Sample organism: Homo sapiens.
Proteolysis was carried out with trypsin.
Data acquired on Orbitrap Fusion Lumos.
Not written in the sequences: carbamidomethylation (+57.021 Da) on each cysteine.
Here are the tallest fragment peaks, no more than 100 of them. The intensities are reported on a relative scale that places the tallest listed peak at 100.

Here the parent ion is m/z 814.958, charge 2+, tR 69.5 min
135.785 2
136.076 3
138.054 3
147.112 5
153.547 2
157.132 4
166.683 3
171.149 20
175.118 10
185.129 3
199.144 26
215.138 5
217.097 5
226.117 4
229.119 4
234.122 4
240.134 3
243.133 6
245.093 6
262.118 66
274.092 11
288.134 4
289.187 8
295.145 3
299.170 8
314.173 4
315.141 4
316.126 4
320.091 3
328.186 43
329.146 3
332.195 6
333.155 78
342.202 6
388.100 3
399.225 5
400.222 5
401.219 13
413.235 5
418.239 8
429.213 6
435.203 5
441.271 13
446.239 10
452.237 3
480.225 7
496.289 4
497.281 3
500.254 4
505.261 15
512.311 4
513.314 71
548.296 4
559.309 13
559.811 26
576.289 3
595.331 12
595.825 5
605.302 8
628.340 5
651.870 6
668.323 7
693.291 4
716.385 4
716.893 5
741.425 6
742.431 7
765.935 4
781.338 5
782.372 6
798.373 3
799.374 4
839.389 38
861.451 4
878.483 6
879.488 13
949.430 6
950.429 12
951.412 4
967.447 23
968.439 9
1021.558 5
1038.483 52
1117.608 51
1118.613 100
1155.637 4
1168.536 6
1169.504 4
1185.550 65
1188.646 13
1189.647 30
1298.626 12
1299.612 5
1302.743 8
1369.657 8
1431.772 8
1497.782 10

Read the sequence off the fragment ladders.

A precursor at m/z 814.958 with charge 2+ means a neutral mass of 1627.901 Da.

With water plus a proton (19.018) as the starting point, the y ladder from the C-terminus reads:
y1 175.118: +156.100 = R
y 513.314: +338.196 = an unassigned stretch
y 628.340: +115.026 = D
y 741.425: +113.085 = L/I
y 878.483: +137.058 = H
y 1117.608: +239.125 = an unassigned stretch
y 1188.646: +71.038 = A
What remains between the final y ion and the whole peptide (MH+)? 440.26 = an unassigned stretch

b ions in order from the N-terminus, measured from a proton (1.007):
b2 199.144: +198.137 = perhaps V + V
b3 328.186: +129.042 = E
b4 441.271: +113.085 = L/I
b5 512.311: +71.040 = A

Sequence with mass gaps: <198.137>ELA<239.125>HLD<338.196>R. L is written for L/I.

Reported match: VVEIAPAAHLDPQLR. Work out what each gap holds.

Gap 198.137 -> VV (198.137)
Gap 239.125 -> PAA (239.127)
Gap 338.196 -> PQL (338.195)
Total: 1627.905 Da calculated, 1627.901 Da from the precursor.

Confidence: 99%
Fragment ions: 171.149 [a2] | 175.118 [y1] | 199.144 [b2] | 240.134 [internal-APA] | 314.173 [internal-EIA] | 328.186 [b3] | 342.202 [internal-VEI] | 441.271 [b4] | 496.289 [y4-NH3] | 512.311 [b5] | 513.314 [y4] | 559.309 [y10(2+)] | 605.302 [internal-PAAHLD] | 628.340 [y5] | 741.425 [y6] | 861.451 [y7-NH3] | 878.483 [y7] | 1117.608 [y10] | 1188.646 [y11]
Further peaks fit a co-eluting peptide: FNALFAQGNYSEAAK, 2+, precursor 815.89. Ions: 147.112 [y1] | 262.118 [b2] | 289.187 [y3] | 333.155 [b3] | 446.239 [b4] | 505.261 [y5] | 668.323 [y6] | 782.372 [y7] | 839.389 [y8] | 967.447 [y9] | 1038.483 [y10] | 1185.550 [y11]